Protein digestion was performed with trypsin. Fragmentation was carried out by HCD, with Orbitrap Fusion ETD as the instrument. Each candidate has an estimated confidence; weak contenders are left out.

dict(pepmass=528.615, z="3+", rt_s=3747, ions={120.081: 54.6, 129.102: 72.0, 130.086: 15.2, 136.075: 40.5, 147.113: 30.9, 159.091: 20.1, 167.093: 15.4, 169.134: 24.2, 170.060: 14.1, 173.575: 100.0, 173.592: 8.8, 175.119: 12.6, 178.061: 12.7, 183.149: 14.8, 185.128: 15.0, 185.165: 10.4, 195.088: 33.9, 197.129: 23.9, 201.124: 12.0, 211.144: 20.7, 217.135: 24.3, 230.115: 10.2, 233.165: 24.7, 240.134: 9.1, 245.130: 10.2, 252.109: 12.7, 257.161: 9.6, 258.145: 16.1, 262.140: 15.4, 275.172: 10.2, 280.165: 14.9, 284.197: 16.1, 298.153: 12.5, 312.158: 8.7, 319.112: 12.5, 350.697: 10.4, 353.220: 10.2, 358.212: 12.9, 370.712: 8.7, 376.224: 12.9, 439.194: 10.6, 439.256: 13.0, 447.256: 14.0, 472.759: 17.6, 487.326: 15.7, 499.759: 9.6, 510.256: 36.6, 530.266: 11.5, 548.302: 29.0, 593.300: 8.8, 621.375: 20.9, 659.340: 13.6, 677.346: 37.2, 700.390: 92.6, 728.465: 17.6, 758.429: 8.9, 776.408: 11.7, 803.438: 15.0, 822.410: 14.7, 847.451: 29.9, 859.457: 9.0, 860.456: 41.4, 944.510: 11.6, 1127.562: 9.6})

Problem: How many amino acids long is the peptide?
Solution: 14 amino acid residues.

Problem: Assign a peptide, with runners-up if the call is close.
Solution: IFPVTSYVETATQK
Chance of being right: 0.98

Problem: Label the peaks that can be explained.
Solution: [(147.113, "y1 +K"), (275.172, "y2 +Q"), (376.224, "y3 +T"), (447.256, "y4 +A"), (548.302, "y5 +T"), (677.346, "y6 +E"), (776.408, "y7 +V"), (1127.562, "y10 +TSY"), (358.212, "b3 +IFP"), (129.102, "y1-H2O"), (130.086, "y1-NH3"), (257.161, "y2-H2O"), (258.145, "y2-NH3"), (659.340, "y6-H2O"), (233.165, "a2"), (120.081, "F immonium"), (136.075, "Y immonium")]

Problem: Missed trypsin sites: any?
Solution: Count: 0.